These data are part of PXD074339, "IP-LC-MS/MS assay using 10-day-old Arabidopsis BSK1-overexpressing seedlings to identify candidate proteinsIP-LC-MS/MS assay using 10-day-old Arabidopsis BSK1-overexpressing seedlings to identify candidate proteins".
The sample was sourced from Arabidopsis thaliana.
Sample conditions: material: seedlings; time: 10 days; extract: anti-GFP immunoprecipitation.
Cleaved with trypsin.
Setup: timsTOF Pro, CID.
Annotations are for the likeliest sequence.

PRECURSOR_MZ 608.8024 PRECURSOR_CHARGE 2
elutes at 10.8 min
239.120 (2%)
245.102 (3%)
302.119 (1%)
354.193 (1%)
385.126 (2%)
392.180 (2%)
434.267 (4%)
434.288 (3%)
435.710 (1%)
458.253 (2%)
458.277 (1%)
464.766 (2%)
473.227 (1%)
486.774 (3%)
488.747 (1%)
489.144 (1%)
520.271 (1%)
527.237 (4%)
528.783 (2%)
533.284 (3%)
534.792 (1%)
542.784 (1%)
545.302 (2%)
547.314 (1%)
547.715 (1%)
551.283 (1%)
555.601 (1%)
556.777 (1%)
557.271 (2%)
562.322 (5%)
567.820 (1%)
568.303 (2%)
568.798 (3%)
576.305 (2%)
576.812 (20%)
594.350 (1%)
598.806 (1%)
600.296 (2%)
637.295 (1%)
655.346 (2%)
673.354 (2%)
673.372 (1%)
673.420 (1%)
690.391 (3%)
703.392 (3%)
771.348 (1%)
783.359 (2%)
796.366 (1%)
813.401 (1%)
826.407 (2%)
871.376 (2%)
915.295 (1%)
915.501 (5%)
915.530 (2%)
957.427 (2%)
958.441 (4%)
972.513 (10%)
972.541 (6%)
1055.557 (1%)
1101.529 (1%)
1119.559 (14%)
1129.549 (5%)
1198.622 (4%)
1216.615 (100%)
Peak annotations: 1216.615 -> precursor, 576.812 -> precursor-CH4SO(2+), 1119.559 -> y10, 972.513 -> y9, 562.322 -> y5, 915.501 -> y8, 434.267 -> y4, 527.237 -> b5, 690.391 -> y6, 486.774 -> y9(2+), 245.102 -> b2, 783.359 -> b7, 545.302 -> y5-NH3, 957.427 -> b9, 600.296 -> precursor-NH3(2+), 458.253 -> y8(2+), 673.354 -> y6-NH3, 551.283 -> y10-H2O(2+), 1055.557 -> y10-CH4SO, 302.119 -> b3, 637.295 -> b6-H2O, 1101.529 -> y10-H2O
Top hit: PM(+15.99)GPQQQSSLK (almost certain, 99%)
Molecular formula: C50H85N15O18S | Theoretical neutral mass: 1215.5918 Da | Explained intensity: 71% | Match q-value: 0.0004 | Protein: 2S seed storage protein 5 (SESA5, Q9FH31) | Protein's organism: Arabidopsis thaliana | Specificity: one end was not made by the enzyme